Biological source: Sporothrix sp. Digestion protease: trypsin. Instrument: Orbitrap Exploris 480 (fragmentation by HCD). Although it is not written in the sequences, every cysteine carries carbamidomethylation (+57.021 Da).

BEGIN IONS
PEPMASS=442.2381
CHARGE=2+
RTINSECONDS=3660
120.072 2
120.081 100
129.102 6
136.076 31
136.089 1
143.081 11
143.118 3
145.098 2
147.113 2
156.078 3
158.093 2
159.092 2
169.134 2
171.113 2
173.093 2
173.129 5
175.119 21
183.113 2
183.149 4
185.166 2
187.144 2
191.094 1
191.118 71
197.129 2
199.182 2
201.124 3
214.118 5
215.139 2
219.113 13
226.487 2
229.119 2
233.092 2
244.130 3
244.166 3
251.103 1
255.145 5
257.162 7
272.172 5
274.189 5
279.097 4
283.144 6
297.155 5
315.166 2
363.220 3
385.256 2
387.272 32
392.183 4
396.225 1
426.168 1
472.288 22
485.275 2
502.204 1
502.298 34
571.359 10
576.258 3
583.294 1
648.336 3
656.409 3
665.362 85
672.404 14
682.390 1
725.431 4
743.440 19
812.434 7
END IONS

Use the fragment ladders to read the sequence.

Neutral precursor mass: 882.462 Da, from m/z 442.2381 at charge 2+.

The y ladder begins at 19.018 (water plus a proton) and is read from the C-terminus:
y1 175.119: +156.101 = R
y2 274.189: +99.070 = V
y3 387.272: +113.083 = L/I
y4 502.298: +115.026 = D
y5 665.362: +163.064 = Y
y6 812.434: +147.072 = F
From the end of the y ladder to the whole peptide (MH+): 71.03 = A

The peptide AFYDIVR is the match, with a theoretical mass of 882.460 Da. The ladders do not distinguish L from I.

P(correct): 0.99
Fragment matches:
* 120.081 = imm. F
* 665.362 = y5+
* 191.118 = a2+
* 502.298 = y4+
* 387.272 = y3+
* 136.076 = imm. Y
* 175.119 = y1+
* 219.113 = b2+
* 257.162 = y2-NH3+
* 812.434 = y6+
* 274.189 = y2+
* 279.097 = int YD
* 392.183 = int YDI
* 201.124 = int DI-CO
* 648.336 = y5-NH3+
* 229.119 = int DI
* 485.275 = y4-NH3+
* 158.093 = y1-NH3+
* 426.168 = int FYD
* 251.103 = int YD-CO